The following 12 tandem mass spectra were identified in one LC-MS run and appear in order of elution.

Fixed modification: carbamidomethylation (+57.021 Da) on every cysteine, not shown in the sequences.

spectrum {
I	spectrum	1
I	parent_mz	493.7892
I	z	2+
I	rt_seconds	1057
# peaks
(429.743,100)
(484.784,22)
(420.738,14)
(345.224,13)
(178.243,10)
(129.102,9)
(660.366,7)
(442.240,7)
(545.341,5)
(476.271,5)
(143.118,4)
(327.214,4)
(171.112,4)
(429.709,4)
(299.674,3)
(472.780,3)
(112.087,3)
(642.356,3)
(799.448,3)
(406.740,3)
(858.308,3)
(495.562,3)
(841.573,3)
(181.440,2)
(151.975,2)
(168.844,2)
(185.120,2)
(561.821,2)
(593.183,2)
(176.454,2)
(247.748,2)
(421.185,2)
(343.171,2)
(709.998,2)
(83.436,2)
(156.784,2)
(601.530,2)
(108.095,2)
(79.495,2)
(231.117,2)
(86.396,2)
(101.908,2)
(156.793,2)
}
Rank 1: AVRDRLEK
Match confidence: 0.98
Close rivals: none close
Modifications: none
Calculated mass: 985.5669 Da
Backbone bonds with an ion: 5 of 7
Observed mass: 985.564 Da
Residues whose order the peaks leave open: A1-V2, L6-E7
What each peak is:
immonium R-NH3	112.087
y1-H2O+	129.102
a2+	143.118
b2+	171.112
b5++	299.674
b3+	327.214
b7++	420.738
b4+	442.240
p-H2O++	484.784
y4+	545.341
y5-H2O+	642.356
y5+	660.366
y6-NH3+	799.448

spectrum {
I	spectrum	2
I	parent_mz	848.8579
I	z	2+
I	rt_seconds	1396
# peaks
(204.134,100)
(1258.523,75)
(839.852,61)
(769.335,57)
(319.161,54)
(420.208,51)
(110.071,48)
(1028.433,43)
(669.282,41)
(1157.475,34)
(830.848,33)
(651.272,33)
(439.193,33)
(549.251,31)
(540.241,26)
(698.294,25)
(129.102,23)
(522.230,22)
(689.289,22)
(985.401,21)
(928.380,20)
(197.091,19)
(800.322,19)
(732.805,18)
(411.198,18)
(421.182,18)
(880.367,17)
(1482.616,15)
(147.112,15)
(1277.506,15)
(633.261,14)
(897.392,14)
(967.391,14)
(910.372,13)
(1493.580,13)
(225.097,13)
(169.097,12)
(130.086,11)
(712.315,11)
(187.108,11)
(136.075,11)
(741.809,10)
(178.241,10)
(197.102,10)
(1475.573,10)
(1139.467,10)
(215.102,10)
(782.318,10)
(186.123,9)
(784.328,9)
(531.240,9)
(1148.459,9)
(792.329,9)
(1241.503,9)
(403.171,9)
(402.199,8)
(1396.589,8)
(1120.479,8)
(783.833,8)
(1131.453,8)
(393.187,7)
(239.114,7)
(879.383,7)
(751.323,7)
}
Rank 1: ATAHTEMQDYETDGK
Match confidence: 0.90
Close rivals: none close
Modifications: none
Calculated mass: 1695.7046 Da
Backbone bonds with an ion: 6 of 14
Protein's organism: Prevotella intermedia
Observed mass: 1695.701 Da
Residues whose order the peaks leave open: A1-D9
What each peak is:
immonium H	110.071
y1-H2O+	129.102
y1-NH3+	130.086
immonium Y	136.075
y1+	147.112
y2-H2O+	186.123
y2-NH3+	187.108
y2+	204.134
y3+	319.161
y4-H2O+	402.199
internal TAHT	411.198
y4+	420.208
internal AHTE	439.193
y5-H2O+	531.240
y5+	549.251
y6+	712.315
p-H2O++	839.852
b9-H2O+	967.391
b9+	985.401
b10+	1148.459
b11+	1277.506
b13-H2O+	1475.573
b13+	1493.580

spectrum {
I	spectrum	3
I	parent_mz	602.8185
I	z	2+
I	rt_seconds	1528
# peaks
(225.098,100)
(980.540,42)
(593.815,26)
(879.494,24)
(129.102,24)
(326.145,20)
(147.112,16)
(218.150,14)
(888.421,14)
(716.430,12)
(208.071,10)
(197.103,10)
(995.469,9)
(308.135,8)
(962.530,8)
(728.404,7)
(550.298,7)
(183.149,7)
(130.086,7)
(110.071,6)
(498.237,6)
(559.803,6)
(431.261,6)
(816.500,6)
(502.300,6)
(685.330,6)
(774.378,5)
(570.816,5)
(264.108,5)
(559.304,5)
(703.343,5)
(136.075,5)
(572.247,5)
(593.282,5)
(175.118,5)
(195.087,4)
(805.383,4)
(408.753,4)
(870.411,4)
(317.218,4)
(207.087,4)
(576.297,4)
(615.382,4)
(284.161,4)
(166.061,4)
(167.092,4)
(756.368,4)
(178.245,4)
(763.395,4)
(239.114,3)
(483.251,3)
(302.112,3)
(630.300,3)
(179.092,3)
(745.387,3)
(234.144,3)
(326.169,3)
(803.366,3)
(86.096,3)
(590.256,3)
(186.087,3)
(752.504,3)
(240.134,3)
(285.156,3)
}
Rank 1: SHTYTLANVAK
Match confidence: 0.99
Close rivals: none close
Modifications: none
Calculated mass: 1203.6248 Da
Backbone bonds with an ion: 10 of 10
Observed mass: 1203.622 Da
Residues whose order the peaks leave open: none
What each peak is:
immonium L/I	86.096
immonium H	110.071
y1-H2O+	129.102
y1-NH3+	130.086
immonium Y	136.075
y1+	147.112
internal AN	186.087
a2+	197.103
b2-H2O+	207.087
y2+	218.150
b2+	225.098
internal HT	239.114
internal ANV	285.156
b3-H2O+	308.135
y3+	317.218
b3+	326.145
y4+	431.261
y5+	502.300
y10-H2O++	550.298
y10++	559.304
y10++ isotope	559.803
b5-H2O+	572.247
b5+	590.256
p-H2O++	593.815
y6+	615.382
b6-H2O+	685.330
b6+	703.343
y7+	716.430
b7-H2O+	756.368
b7+	774.378
b8-H2O+	870.411
y8+	879.494
b8+	888.421
y9-H2O+	962.530
y9+	980.540

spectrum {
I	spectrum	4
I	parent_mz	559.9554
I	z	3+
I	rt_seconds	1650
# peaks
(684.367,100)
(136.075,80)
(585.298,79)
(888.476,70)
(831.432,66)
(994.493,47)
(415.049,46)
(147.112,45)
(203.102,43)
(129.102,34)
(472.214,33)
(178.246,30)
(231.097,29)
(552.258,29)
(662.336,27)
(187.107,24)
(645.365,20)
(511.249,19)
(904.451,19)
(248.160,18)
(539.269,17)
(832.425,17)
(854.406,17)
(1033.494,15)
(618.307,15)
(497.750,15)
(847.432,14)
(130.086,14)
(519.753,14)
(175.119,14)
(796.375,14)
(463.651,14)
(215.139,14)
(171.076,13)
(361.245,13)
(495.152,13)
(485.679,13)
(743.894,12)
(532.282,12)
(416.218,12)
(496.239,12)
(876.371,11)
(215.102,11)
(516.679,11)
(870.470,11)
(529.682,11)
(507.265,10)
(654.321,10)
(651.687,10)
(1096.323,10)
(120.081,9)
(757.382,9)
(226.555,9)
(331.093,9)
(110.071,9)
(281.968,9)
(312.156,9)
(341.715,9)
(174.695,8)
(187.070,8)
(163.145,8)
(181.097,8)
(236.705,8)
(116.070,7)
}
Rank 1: ERADIVYGEIDRNK
Match confidence: 0.98
Close rivals: none close
Modifications: none
Calculated mass: 1676.8482 Da
Backbone bonds with an ion: 8 of 13
Protein's organism: Prevotella intermedia
Observed mass: 1676.844 Da
Residues whose order the peaks leave open: E1-D4, D11-N13
What each peak is:
y1-H2O+	129.102
y1-NH3+	130.086
immonium Y	136.075
y1+	147.112
internal AD	187.070
y7++	416.218
b4+	472.214
y8++	497.750
y4+	532.282
b5+	585.298
y5+	645.365
b6+	684.367
y6-NH3+	757.382
y7+	831.432
b7+	847.432
b8+	904.451
y8+	994.493
b9+	1033.494

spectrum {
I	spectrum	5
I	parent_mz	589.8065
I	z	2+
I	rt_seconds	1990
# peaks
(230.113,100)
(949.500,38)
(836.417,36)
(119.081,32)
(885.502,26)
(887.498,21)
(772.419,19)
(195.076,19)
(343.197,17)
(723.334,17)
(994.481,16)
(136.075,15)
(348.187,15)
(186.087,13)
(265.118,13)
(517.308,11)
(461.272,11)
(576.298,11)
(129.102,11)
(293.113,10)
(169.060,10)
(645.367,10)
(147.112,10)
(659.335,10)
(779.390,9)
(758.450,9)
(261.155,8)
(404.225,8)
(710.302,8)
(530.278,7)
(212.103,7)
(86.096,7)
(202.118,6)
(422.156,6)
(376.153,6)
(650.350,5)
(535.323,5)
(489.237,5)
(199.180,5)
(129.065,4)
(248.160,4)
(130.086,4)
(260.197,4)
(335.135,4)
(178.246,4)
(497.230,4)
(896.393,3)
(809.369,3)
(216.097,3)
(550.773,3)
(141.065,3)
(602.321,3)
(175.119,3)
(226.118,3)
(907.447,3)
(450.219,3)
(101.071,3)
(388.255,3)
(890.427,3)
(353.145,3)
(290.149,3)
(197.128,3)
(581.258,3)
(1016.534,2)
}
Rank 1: TQILM(ox)DLSNK
Match confidence: 0.99
Close rivals: none close
Modifications: oxidation on M5
Calculated mass: 1177.6013 Da
Backbone bonds with an ion: 8 of 9
Observed mass: 1177.598 Da
Residues whose order the peaks leave open: T1-Q2
What each peak is:
immonium L/I	86.096
immonium Q	101.071
y1-H2O+	129.102
y1-NH3+	130.086
y1+	147.112
a2+	202.118
b2-H2O+	212.103
b2+	230.113
y2+	261.155
b3+	343.197
y3+	348.187
internal LM(ox)D	376.153
y4+	461.272
internal ILM(ox)D	489.237
y9-H2O++	530.278
y5+	576.298
y6-CH4SO+	659.335
y6+	723.334
y7-CH4SO+	772.419
y7+	836.417
y8-CH4SO+	885.502
y8+	949.500
Apparently also in the isolation window: YEELQITAGR/2 at m/z 590.30, with y1+ 175.119, b2+ 293.113, y4+ 404.225, b3+ 422.156, y5+ 517.308, y6+ 645.367, y7+ 758.450, y8+ 887.498, y9+ 1016.534

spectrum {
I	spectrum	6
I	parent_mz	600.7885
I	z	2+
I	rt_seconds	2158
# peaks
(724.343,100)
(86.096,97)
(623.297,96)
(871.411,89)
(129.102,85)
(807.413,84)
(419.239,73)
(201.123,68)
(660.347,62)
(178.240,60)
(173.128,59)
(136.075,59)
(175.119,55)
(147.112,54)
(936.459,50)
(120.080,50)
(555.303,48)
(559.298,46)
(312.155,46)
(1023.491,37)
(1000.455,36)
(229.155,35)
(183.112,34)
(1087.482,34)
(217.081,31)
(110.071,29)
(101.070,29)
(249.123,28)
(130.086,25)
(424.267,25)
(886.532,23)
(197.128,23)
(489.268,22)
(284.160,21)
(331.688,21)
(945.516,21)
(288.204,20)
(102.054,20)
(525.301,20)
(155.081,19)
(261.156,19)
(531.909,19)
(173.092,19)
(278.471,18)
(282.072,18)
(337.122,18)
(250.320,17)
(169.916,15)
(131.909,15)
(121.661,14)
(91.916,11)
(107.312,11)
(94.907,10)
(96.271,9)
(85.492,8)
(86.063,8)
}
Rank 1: LSEFTGM(ox)PFR
Match confidence: 0.99
Close rivals: none close
Modifications: oxidation on M7
Calculated mass: 1199.5645 Da
Backbone bonds with an ion: 7 of 9
Protein's organism: Prevotella intermedia
Observed mass: 1199.562 Da
Residues whose order the peaks leave open: G6-M7, P8-F9
What each peak is:
immonium L/I	86.096
immonium E	102.054
immonium F	120.080
a2+	173.128
y1+	175.119
b2-H2O+	183.112
b2+	201.123
internal SE	217.081
internal FT	249.123
y5++	312.155
y3+	419.239
y5-CH4SO+	559.298
y5+	623.297
y6-CH4SO+	660.347
y6+	724.343
y7-CH4SO+	807.413
y7+	871.411
y8-CH4SO+	936.459
y8+	1000.455
y9-CH4SO+	1023.491
y9+	1087.482

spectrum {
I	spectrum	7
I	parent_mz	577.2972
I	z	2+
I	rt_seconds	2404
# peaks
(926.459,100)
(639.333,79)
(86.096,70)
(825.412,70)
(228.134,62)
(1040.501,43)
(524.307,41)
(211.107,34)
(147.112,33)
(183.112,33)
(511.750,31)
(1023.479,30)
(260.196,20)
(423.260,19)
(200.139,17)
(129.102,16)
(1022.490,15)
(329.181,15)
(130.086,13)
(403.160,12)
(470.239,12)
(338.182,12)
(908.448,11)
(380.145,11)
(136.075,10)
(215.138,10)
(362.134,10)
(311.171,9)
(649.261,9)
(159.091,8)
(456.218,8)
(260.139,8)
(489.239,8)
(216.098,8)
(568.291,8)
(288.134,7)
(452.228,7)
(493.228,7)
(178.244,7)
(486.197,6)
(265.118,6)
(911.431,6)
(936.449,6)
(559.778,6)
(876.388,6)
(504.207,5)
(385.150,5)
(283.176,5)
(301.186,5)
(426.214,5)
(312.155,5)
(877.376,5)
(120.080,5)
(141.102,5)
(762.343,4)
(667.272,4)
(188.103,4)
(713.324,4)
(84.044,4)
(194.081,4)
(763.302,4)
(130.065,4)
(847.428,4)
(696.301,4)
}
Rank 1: LNTWDTYLK
Match confidence: 0.99
Close rivals: none close
Modifications: none
Calculated mass: 1152.5815 Da
Backbone bonds with an ion: 8 of 8
Observed mass: 1152.580 Da
Residues whose order the peaks leave open: none
What each peak is:
immonium L/I	86.096
y1-H2O+	129.102
y1-NH3+	130.086
immonium Y	136.075
y1+	147.112
immonium W	159.091
internal NT-CO	188.103
a2+	200.139
b2-NH3+	211.107
internal NT	216.098
b2+	228.134
internal TW-CO	260.139
y2+	260.196
internal TY	265.118
internal TW	288.134
a3+	301.186
b3-H2O+	311.171
b3-NH3+	312.155
b3+	329.181
internal DTY-H2O	362.134
internal DTY	380.145
internal TWD-H2O	385.150
internal TWD	403.160
y3+	423.260
internal DTYL	493.228
internal TWDT	504.207
y8-H2O++	511.750
y4+	524.307
p-H2O++	568.291
y5+	639.333
b6-H2O+	713.324
y6+	825.412
b7-H2O+	876.388
b7-NH3+	877.376
y7-H2O+	908.448
y7+	926.459
y8-H2O+	1022.490
y8-NH3+	1023.479
y8+	1040.501

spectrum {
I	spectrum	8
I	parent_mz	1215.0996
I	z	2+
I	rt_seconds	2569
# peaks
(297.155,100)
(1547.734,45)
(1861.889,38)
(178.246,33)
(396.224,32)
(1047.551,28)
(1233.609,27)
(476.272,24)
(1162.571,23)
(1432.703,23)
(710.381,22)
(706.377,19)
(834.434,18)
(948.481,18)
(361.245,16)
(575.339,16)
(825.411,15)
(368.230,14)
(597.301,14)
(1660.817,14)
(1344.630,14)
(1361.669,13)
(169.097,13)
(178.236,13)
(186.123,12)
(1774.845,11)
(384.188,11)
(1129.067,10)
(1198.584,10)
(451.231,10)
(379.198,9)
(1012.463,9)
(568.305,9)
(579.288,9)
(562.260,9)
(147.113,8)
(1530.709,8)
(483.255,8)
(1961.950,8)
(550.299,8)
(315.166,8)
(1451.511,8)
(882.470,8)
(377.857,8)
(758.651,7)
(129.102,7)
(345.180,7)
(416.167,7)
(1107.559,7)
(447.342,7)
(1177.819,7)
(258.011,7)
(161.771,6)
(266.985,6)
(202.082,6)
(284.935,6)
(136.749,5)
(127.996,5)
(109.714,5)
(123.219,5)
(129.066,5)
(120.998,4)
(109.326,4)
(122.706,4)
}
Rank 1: TAPAQVSNIDAQADVNGAMVDTIK
Match confidence: 0.99
Close rivals: none close
Modifications: none
Calculated mass: 2428.1904 Da
Backbone bonds with an ion: 17 of 23
Observed mass: 2428.185 Da
Residues whose order the peaks leave open: T1-A2, P3-V6, G17-A18, T22-I23
What each peak is:
internal GA	129.066
y1-H2O+	129.102
y1+	147.113
internal AP	169.097
internal SN	202.082
internal PAQ	297.155
internal QVS	315.166
y3+	361.245
internal PAQV	396.224
b5-H2O+	451.231
y4+	476.272
internal PAQVS	483.255
b6-H2O+	550.299
b6+	568.305
y5+	575.339
internal PAQVSN	597.301
y6+	706.377
y8+	834.434
b9+	882.470
y9+	948.481
y10+	1047.551
y22++	1129.067
y11+	1162.571
y12+	1233.609
y13-NH3+	1344.630
y13+	1361.669
y14+	1432.703
y15-NH3+	1530.709
y15+	1547.734
y16+	1660.817
y17+	1774.845
y18+	1861.889

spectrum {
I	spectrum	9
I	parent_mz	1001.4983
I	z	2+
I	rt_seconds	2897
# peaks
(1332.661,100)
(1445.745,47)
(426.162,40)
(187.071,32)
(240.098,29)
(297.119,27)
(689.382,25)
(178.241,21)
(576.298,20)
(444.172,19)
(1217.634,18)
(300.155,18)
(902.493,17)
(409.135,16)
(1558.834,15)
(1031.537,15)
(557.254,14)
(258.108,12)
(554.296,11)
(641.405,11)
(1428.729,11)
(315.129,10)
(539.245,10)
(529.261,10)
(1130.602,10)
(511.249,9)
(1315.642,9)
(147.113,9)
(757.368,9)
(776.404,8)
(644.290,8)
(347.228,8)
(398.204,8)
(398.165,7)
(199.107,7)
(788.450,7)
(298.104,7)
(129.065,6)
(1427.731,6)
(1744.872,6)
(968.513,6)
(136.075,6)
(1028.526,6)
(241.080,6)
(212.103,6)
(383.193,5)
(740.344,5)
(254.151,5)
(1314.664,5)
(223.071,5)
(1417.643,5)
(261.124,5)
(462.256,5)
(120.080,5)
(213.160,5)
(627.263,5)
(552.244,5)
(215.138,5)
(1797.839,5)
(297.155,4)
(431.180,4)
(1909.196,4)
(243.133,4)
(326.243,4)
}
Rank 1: EQGEIIDSVENVLNDSIK
Match confidence: 0.99
Close rivals: none close
Modifications: none
Calculated mass: 2000.9902 Da
Backbone bonds with an ion: 15 of 17
Observed mass: 2000.982 Da
Residues whose order the peaks leave open: E1-Q2, S16-I17
What each peak is:
y1+	147.113
internal GE	187.071
internal VL	213.160
internal EI-CO	215.138
b2-H2O+	240.098
b2-NH3+	241.080
internal EI	243.133
b2+	258.108
b3-H2O+	297.119
b3-NH3+	298.104
internal GEI	300.155
b3+	315.129
y3+	347.228
b4-H2O+	426.162
internal DSVE	431.180
b4+	444.172
y4+	462.256
a5+	529.261
b5-H2O+	539.245
b5+	557.254
y5+	576.298
y6+	689.382
y7+	788.450
y8+	902.493
y9+	1031.537
y10+	1130.602
y11+	1217.634
y12-NH3+	1315.642
y12+	1332.661
y13-H2O+	1427.731
y13-NH3+	1428.729
y13+	1445.745
y14+	1558.834

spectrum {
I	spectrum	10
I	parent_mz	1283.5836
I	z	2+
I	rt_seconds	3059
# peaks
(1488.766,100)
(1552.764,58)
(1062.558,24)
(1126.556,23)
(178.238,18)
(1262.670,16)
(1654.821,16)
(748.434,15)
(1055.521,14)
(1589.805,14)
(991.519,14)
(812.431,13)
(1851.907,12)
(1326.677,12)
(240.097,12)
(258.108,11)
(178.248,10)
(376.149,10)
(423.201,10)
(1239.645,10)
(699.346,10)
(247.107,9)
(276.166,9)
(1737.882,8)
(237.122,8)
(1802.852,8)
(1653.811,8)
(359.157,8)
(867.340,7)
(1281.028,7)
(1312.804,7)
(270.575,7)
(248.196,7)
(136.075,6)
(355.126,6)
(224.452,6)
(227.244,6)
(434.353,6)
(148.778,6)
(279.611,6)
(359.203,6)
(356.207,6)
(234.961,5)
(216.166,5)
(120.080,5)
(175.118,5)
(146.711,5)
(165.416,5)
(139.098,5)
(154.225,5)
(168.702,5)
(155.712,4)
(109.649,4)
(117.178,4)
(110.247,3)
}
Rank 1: YTEQEDFTPESIAGADILYM(ox)TR
Match confidence: 0.99
Close rivals: none close
Modifications: oxidation on M20
Calculated mass: 2565.1581 Da
Backbone bonds with an ion: 11 of 21
Protein's organism: Prevotella intermedia
Observed mass: 2565.153 Da
Residues whose order the peaks leave open: Y1-F7, P9-E10, G14-D16, L18-Y19
What each peak is:
immonium F	120.080
immonium Y	136.075
y1+	175.118
a2+	237.122
b2-H2O+	247.107
y2+	276.166
internal TEQ	359.157
y3-CH4SO+	359.203
b3-H2O+	376.149
y3+	423.201
y5+	699.346
y6-CH4SO+	748.434
y6+	812.431
y9-CH4SO+	991.519
y9+	1055.521
y10-CH4SO+	1062.558
y10+	1126.556
y11+	1239.645
y12-CH4SO+	1262.670
y12+	1326.677
y14-CH4SO+	1488.766
y14+	1552.764
y15-CH4SO+	1589.805
y15+	1653.811
y17-CH4SO+	1851.907

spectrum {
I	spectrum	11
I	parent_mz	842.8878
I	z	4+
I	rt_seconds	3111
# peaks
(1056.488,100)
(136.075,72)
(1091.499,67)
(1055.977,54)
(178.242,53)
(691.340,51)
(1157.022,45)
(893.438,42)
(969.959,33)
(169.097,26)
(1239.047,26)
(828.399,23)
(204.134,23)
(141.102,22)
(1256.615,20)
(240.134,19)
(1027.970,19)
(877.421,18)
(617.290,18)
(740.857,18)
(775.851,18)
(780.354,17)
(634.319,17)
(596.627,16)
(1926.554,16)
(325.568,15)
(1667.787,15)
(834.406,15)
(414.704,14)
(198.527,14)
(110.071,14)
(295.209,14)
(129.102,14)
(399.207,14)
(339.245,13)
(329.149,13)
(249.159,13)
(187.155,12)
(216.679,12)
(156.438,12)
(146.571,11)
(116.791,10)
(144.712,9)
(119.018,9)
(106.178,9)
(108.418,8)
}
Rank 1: APAFTEYLYMAGDANSWSHSDILHGPAFDGK
Match confidence: 0.99
Close rivals: none close
Modifications: none
Calculated mass: 3367.5244 Da
Backbone bonds with an ion: 16 of 30
Observed mass: 3367.522 Da
Residues whose order the peaks leave open: A1-P2, F4-E6, G12-D13, A14-N15, S16-W17, S18-H19, S20-L23, P26-D29, G30-K31
What each peak is:
immonium H	110.071
y1-H2O+	129.102
immonium Y	136.075
a2+	141.102
b2+	169.097
y2+	204.134
b3+	240.134
y8++	414.704
b6+	617.290
y6+	634.319
y7+	691.340
y14++	740.857
b7+	780.354
y8+	828.399
y16++	877.421
b8+	893.438
y18++	969.959
y20++	1055.977
b9+	1056.488
y21++	1091.499
y22++	1157.022
y12+	1256.615

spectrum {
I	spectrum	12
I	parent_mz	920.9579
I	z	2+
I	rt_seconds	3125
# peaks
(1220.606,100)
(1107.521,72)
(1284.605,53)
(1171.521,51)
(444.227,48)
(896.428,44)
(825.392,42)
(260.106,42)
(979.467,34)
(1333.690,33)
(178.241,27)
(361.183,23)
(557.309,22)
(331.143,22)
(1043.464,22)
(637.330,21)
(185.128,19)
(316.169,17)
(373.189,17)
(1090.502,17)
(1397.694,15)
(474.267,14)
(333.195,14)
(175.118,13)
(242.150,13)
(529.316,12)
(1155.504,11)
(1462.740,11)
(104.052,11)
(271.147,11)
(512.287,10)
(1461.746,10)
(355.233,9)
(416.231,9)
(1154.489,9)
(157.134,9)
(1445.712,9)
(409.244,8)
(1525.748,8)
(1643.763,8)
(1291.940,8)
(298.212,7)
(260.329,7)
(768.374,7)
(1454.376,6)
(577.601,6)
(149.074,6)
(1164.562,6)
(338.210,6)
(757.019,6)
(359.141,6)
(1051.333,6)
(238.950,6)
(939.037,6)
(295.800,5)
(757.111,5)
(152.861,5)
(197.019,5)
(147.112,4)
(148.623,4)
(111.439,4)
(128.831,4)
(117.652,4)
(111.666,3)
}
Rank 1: LAMQIIQM(ox)AGMYLGER
Match confidence: 0.99
Close rivals: none close
Modifications: oxidation on M8
Calculated mass: 1839.9045 Da
Backbone bonds with an ion: 13 of 15
Observed mass: 1839.901 Da
Residues whose order the peaks leave open: L1-A2, G14-E15
What each peak is:
immonium M	104.052
a2+	157.134
y1+	175.118
b2+	185.128
internal QI	242.150
internal MQ	260.106
b3+	316.169
internal AMQ	331.143
internal QII	355.233
y3+	361.183
internal MQI	373.189
a4+	416.231
b4+	444.227
y4+	474.267
a5+	529.316
b5+	557.309
y5+	637.330
y6+	768.374
y7+	825.392
y8+	896.428
y9-CH4SO+	979.467
y9+	1043.464
y10-CH4SO+	1107.521
y10-NH3+	1154.489
y10+	1171.521
y11-CH4SO+	1220.606
y11+	1284.605
y12-CH4SO+	1333.690
y12+	1397.694
y13-CH4SO+	1461.746
y13-CH4SO+ isotope	1462.740
y13+	1525.748

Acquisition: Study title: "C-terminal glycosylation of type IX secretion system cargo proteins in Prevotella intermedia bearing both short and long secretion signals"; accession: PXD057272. This one is from Prevotella intermedia ATCC 25611 = DSM 20706. Conditions of this sample: strain: ATCC 25611; medium: brain-heart infusion and tryptic soy broth with hemin, vitamin K and cysteine; time: 24 h growth. Protease used: trypsin. Data were collected with HCD fragmentation on Orbitrap Fusion Lumos.